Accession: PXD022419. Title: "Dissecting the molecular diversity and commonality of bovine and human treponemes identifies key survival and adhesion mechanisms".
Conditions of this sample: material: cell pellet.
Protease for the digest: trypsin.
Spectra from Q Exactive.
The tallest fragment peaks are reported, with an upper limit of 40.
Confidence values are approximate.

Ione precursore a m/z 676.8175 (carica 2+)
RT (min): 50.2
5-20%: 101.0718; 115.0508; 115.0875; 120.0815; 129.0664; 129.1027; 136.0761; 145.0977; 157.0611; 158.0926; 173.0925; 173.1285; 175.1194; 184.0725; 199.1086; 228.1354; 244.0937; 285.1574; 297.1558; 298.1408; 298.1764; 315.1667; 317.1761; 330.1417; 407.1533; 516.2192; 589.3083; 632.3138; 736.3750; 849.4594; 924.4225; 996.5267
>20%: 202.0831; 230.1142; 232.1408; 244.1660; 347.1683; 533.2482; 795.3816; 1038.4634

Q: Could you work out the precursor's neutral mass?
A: In daltons, 1351.620, from (m/z − 1.00728) × 2.

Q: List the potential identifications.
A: NSLNEYVWN[Deamidated]GR
Assignment confidence: very strong

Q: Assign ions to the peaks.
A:
m/z 136.0761: immonium Y
m/z 158.0926: y1-17
m/z 175.1194: y1
m/z 184.0725: b2-18
m/z 202.0831: b2
m/z 228.1354: internal LN
m/z 232.1408: y2
m/z 244.0937: internal NE
m/z 297.1558: b3-18
m/z 298.1408: b3-17
m/z 315.1667: b3
m/z 330.1417: y3-17
m/z 347.1683: y3
m/z 516.2192: y4-17
m/z 533.2482: y4
m/z 632.3138: y5
m/z 795.3816: y6
m/z 924.4225: y7
m/z 1038.4634: y8

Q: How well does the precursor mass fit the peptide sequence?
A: The deviation from the calculated m/z of 676.8151 is +3.5 ppm.

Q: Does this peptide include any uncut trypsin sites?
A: Missed sites: 0.

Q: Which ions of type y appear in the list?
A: y1, y2, y3, y4, y5, y6, y7 and y8.